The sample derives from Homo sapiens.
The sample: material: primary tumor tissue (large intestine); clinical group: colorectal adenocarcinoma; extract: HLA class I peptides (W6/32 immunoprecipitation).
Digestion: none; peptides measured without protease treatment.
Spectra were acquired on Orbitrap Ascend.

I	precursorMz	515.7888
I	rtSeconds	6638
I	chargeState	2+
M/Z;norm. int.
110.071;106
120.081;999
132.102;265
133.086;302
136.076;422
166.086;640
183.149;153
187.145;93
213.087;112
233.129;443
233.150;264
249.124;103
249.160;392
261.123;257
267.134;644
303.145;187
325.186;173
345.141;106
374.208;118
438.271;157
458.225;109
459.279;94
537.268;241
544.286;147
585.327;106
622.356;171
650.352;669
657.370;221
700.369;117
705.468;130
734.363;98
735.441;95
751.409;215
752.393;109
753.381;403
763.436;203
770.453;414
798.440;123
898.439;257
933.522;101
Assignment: PYIIAGLHF - 0.99
Molecular formula: C52H75N11O11
Calculated mass: 1029.5648 Da
Precursor error: -1.7 ppm
Bond coverage: 6 of 8
Species: Homo sapiens
Observed mass: 1029.563 Da
Peak identities: 110.071 -> imm H; 120.081 -> imm F; 136.076 -> imm Y; 166.086 -> y1; 233.129 -> a2; 261.123 -> b2; 303.145 -> y2; 374.208 -> b3; 544.286 -> y5; 657.370 -> y6; 770.453 -> y7; 933.522 -> y8